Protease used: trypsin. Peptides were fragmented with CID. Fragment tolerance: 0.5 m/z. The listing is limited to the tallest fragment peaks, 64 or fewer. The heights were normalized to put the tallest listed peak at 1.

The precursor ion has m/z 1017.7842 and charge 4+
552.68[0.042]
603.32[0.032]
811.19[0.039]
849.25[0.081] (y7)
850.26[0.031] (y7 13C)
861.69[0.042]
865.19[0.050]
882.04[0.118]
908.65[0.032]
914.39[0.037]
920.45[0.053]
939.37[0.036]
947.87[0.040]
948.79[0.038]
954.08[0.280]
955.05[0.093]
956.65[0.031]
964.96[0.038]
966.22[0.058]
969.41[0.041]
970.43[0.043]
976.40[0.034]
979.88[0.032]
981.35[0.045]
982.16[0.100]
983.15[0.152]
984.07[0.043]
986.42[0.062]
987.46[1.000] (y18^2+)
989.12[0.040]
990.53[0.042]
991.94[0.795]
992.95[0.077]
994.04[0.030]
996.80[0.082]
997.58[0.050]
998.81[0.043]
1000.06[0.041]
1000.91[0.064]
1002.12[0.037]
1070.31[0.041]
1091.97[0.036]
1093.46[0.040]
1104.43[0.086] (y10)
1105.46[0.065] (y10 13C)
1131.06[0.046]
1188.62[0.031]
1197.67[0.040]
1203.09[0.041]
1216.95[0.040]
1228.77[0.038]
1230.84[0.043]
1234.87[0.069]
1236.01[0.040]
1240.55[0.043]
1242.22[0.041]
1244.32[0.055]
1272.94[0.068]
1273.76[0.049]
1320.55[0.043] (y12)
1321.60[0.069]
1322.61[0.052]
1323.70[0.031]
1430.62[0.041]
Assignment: [Carbamidomethyl]-QLTVQMMQNPQILAALQERLDGLVDTPTGYIESLPK
Reliability: 25%
Runners-up: other [75%]